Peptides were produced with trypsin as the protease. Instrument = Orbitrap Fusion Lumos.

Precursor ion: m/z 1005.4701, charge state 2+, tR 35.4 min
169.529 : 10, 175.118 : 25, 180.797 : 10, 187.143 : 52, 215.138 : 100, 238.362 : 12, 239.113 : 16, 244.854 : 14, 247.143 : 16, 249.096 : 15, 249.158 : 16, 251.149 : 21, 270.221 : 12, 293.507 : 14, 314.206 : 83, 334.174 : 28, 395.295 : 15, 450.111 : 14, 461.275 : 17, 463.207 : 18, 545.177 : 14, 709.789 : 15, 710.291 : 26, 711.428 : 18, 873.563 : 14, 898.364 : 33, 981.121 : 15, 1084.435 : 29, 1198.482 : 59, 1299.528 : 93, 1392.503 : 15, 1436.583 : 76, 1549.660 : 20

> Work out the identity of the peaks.
175.118 y1
187.143 a2
215.138 b2
239.113 internal-HT
247.143 internal-VF
251.149 internal-IH
314.206 b3
461.275 b4
463.207 y3
709.789 y10-H2O++
710.291 y10-NH3++
898.364 y6
1084.435 y7
1198.482 y8
1299.528 y9
1436.583 y10
1549.660 y11

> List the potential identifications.
TIVFIHTNWC(cam)QFC(cam)QR
Confidence: almost certain, 99%
Other possibilities: nothing close

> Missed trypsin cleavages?
No site was missed.

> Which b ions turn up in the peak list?
b2, b3 and b4.